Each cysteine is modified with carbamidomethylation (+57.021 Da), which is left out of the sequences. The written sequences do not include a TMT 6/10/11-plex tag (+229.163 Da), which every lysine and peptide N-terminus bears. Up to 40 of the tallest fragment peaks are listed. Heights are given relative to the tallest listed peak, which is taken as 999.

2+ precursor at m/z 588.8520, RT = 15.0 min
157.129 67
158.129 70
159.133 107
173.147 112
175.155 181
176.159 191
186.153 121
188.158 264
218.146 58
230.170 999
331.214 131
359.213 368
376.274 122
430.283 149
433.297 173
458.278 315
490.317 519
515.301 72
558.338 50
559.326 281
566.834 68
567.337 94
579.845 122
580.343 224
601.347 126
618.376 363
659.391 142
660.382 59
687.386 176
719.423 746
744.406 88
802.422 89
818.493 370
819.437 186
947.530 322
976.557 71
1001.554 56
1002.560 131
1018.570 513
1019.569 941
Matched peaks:
- cleaved tag, 230.170
- y5, 719.423
- y3, 490.317
- y6, 818.493
- b1, 359.213
- y4, 618.376
- b2, 458.278
- b3, 559.326
- precursor-17(2+), 580.343
- b4, 687.386
- y2, 433.297
- a2, 430.283
- a4, 659.391
- a1, 331.214
- y4-17, 601.347
- precursor-18(2+), 579.845
- y1, 376.274
- b5, 744.406
Peptide call: EVTQGGK (confidence 0.99)
Modifications: only the fixed ones
Calculated monoisotopic mass: 1175.6916 Da
Precursor error: -1.8 ppm
Bonds covered: 6 of 6
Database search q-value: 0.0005
Protein match: Rhodanese-like protein (HaLaN_21424, A0A699ZVY5)
Residues: 133-139
Order taken from the database: none

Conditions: The sample: organism: Haematococcus pluvialis; material: extracellular vesicles from culture medium; treatment: high light (350 µmol/m2/s) and sodium acetate (45 mM) stress; extract: exosome protein extraction kit, tryptic peptides; method: TMT labelling, HPLC fractionation, LC-MS/MS. Digestion of the proteins employed trypsin.